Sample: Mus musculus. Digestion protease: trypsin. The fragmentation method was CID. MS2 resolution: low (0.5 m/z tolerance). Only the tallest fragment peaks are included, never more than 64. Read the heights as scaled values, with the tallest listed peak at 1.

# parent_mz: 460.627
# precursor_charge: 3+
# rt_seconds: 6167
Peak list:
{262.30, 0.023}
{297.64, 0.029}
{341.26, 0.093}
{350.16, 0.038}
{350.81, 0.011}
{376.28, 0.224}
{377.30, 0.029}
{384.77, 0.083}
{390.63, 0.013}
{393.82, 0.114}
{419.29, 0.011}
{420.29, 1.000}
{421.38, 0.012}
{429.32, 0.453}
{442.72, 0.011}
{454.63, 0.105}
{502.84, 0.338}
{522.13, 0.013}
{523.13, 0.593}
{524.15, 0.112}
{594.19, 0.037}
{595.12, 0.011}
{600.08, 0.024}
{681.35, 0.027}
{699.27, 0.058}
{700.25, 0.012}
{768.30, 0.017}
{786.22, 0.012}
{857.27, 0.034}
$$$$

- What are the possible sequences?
  [+229.1629]-VSLAVSAFK[+229.1629] (prob. 0.99)

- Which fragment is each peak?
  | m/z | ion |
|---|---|
| 376.28 | y1 |
| 523.13 | y2 |
| 262.30 | y2(2+) |
| 594.19 | y3 |
| 297.64 | y3(2+) |
| 600.08 | b4 |
| 699.27 | b5 |
| 350.16 | b5(2+) |
| 393.82 | b6(2+) |
| 857.27 | b7 |
| 429.32 | b7(2+) |
| 502.84 | b8(2+) |
| 384.77 | b6-H2O(2+) |
| 420.29 | b7-H2O(2+) |
| 341.26 | y4(2+) or b5-H2O(2+) |
| 454.63 | p-H2O(3+) |
| 377.30 | y1 M+1 |
| 524.15 | y2 M+1 |
| 595.12 | y3 M+1 |
| 700.25 | b5 M+1 |

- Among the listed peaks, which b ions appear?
  b4, b5, b6, b7 and b8.

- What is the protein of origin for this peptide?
  PHD finger protein 24 (Phf24, Q80TL4), residues 17 to 25.

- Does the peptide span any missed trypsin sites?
  Zero missed sites.